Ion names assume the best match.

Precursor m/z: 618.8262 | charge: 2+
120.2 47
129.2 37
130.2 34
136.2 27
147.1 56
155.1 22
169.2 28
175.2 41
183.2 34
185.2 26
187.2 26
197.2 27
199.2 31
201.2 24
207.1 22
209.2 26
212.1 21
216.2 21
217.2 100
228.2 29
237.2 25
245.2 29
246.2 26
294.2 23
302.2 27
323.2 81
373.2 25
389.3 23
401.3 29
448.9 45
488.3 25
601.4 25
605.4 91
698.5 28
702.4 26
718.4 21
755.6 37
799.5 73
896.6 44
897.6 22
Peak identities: y1 +K (147.1) | y2 +V (246.2) | y6 (702.4) | y7 +P (799.5) | y8 +P (896.6) | y8++ (448.9) | y1-H2O (129.2) | y2-H2O (228.2) | b2-H2O (209.2) | b3-H2O (323.2) | a2 (199.2) | y8 isotope (897.6)
Top hit: EPNPPIDEVVK
Probability: 99%
Calculated mass: 1235.6398 Da; Error: -1.6 ppm; Share of listed intensity explained: 35%; Bond coverage: 5 of 10; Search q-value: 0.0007; Neutral mass: 1235.638 Da

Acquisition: Sample species: Apis mellifera. Enzyme used for proteolysis: trypsin. Instrument used: Orbitrap Exploris 240. Fragmentation used: HCD. Fragments were measured at unit resolution, so match them within 0.5 m/z.